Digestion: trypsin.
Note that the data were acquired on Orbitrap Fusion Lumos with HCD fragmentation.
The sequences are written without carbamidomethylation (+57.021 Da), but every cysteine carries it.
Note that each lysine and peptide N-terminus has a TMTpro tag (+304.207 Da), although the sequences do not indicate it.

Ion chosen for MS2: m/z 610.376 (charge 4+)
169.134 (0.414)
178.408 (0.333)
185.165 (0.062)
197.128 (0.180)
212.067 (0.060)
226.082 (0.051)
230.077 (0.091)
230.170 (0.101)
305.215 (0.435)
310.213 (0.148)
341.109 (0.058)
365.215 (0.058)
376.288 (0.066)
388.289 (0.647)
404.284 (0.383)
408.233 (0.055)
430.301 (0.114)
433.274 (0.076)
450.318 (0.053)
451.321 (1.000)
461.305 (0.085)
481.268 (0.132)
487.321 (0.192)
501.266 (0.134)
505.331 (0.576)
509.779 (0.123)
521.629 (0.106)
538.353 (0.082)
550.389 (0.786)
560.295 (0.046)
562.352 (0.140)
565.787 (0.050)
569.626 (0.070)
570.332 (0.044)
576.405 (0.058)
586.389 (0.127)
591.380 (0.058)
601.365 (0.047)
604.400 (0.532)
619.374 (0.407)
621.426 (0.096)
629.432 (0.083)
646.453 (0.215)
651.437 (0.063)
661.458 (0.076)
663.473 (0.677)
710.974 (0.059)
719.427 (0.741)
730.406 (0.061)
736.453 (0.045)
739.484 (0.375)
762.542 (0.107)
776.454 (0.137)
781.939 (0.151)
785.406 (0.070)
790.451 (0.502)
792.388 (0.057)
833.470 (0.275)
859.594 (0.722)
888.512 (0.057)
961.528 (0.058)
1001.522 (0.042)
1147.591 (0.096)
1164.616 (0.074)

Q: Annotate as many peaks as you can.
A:
m/z 451.321: y1 +K
m/z 550.389: y2 +V
m/z 663.473: y3 +L
m/z 762.542: y4 +V
m/z 859.594: y5 +P
m/z 430.301: y5²⁺
m/z 646.453: y6²⁺ +K
m/z 710.974: y7²⁺ +E
m/z 739.484: y8²⁺ +G
m/z 404.284: b1 +V
m/z 505.331: b2 +T
m/z 604.400: b3 +V
m/z 719.427: b4 +D
m/z 833.470: b5 +N
m/z 961.528: b6 +Q
m/z 1147.591: b8 +GE
m/z 790.451: b9²⁺ +K
m/z 888.512: b11²⁺ +PV
m/z 487.321: b2-H2O
m/z 586.389: b3-H2O
m/z 1001.522: b7-NH3
m/z 781.939: b9-NH3²⁺
m/z 376.288: a1
m/z 576.405: a3
m/z 169.134: internal PV-CO
m/z 197.128: internal PV
m/z 230.077: internal DN
m/z 310.213: internal PVL
m/z 562.352: internal EK
m/z 601.365: internal GEK-H2O
m/z 619.374: internal GEK
m/z 629.432: internal KPV
m/z 305.215: tag ion

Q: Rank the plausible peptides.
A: {"VTVDNQGEKPVLVK": "near certain, 99%"}

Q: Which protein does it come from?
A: Pogo transposable element with KRAB domain (POGK, Q9P215), residues 376 to 389.

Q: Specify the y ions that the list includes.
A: y1, y2, y3, y4, y5, y6, y7 and y8.